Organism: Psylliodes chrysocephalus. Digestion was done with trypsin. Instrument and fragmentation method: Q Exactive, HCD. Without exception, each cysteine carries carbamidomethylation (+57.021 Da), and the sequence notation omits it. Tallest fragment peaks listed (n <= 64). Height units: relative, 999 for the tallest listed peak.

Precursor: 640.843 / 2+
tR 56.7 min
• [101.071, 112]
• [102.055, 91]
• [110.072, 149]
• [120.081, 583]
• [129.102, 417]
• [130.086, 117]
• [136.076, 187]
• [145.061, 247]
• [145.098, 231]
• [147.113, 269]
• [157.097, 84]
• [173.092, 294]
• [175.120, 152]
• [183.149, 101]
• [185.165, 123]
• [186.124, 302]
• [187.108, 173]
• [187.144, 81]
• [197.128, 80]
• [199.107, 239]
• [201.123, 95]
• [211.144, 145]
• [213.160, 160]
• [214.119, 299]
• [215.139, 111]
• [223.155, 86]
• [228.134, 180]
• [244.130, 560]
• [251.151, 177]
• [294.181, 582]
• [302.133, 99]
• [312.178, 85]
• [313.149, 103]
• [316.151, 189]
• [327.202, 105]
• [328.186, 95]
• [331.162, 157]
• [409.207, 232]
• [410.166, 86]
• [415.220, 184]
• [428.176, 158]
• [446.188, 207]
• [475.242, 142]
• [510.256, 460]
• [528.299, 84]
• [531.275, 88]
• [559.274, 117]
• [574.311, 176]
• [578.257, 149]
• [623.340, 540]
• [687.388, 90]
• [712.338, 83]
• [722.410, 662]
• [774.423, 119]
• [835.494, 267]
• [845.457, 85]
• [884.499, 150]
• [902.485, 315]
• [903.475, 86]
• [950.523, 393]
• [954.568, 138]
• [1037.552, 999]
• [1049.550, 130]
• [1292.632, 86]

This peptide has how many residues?
The peptide is 12 residues long.

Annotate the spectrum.
147.113 y1 +K
294.181 y2 +F
409.207 y3 +D
510.256 y4 +T
623.340 y5 +L
722.410 y6 +V
835.494 y7 +I
950.523 y8 +D
1037.552 y9 +S
145.061 b2 +SG
244.130 b3 +V
331.162 b4 +S
446.188 b5 +D
559.274 b6 +I
129.102 y1-H2O
130.086 y1-NH3
313.149 b4-H2O
428.176 b5-H2O
531.275 a6
157.097 int GV
185.165 int IV-CO
187.108 int VS
187.144 int LT-CO
197.128 int LT-H2O
213.160 int IV
215.139 int LT
302.133 int VSD
316.151 int SDI
328.186 int DIV
415.220 int VSDI
120.081 imm(F)

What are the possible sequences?
SGVSDIVLTDFK (confidence 99%)
Likely co-fragmented peptide: TAINVMGDAFGASIVYHR/3 at m/z 641.33, with b2 173.092, y1 175.120, y2 312.178, y3 475.242, y4 574.311, y6 774.423, y8 902.485, y9 1049.550, y12 1292.632